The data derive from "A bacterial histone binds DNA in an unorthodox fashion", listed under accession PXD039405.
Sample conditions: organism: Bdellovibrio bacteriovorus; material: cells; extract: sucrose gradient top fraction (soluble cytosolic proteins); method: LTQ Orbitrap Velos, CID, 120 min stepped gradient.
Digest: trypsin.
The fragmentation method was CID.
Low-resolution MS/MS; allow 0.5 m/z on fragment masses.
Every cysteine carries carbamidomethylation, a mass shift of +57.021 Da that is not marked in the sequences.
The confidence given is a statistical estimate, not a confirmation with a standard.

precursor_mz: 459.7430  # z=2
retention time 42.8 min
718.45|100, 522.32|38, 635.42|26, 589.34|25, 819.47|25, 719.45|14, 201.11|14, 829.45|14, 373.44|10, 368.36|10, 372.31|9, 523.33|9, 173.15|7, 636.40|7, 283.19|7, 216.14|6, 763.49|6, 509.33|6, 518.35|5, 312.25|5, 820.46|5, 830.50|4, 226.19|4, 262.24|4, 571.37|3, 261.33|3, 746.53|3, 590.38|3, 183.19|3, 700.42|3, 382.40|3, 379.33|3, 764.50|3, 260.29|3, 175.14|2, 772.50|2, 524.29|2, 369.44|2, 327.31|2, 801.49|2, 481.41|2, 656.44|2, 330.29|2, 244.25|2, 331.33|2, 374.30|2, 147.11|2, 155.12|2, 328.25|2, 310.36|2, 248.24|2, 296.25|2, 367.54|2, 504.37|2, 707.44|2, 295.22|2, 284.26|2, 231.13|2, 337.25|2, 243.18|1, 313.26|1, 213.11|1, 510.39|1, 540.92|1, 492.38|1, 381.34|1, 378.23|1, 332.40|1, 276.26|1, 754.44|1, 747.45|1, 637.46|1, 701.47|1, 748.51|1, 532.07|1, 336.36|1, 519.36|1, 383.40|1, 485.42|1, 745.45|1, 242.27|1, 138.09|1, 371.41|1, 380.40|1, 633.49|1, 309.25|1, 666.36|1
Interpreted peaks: y4 at 518.35 | y5 +A at 589.34 | y6 +E at 718.45 | y7 +T at 819.47 | b2 +VT at 201.11 | b3 +E at 330.29 | b7 at 772.50 | y3-NH3 at 372.31 | y5-H2O at 571.37 | y6-H2O at 700.42 | y7-H2O at 801.49 | b2-H2O at 183.19 | b3-H2O at 312.25 | a2 at 173.15 | y4 isotope at 519.36 | y5 isotope at 590.38 | y6-H2O isotope at 701.47 | y6 isotope at 719.45 | y7 isotope at 820.46
Putative IDs:
- VTEAELEK (98%)
Chemical formula: C39H67N9O16
Theoretical neutral mass: 917.4706 Da
Mass error: +0.9 ppm
Bond coverage: 5 of 7
Species: Bdellovibrio bacteriovorus
Precursor neutral mass: 917.471 Da
Order taken from the database: E5-E7